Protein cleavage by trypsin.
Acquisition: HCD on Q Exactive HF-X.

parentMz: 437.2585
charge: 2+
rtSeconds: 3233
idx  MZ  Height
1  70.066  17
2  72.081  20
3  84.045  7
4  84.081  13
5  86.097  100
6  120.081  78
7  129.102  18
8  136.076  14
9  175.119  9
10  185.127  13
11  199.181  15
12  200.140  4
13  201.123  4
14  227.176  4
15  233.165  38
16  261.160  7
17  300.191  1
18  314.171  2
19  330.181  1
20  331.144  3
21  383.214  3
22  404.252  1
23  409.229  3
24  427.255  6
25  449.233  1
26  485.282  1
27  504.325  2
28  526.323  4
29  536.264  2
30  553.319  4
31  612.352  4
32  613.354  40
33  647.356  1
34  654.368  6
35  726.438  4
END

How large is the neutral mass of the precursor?
With 1.00728 as the proton mass, (m/z − 1.00728) × 2 = 872.502 Da.

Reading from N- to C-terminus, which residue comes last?
Arginine [R].

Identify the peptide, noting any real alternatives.
FLSVLER[Label:13C(6)15N(4)]
Assignment confidence: confident, 99%

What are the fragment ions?
immonium V: 72.081
immonium E-H2O: 84.045
immonium L/I: 86.097
immonium F: 120.081
y1: 185.127
internal LS: 201.123
a2: 233.165
b2: 261.160
internal LSV: 300.191
y2: 314.171
b3-H2O: 330.181
y3: 427.255
y4: 526.323
y5: 613.354
y6: 726.438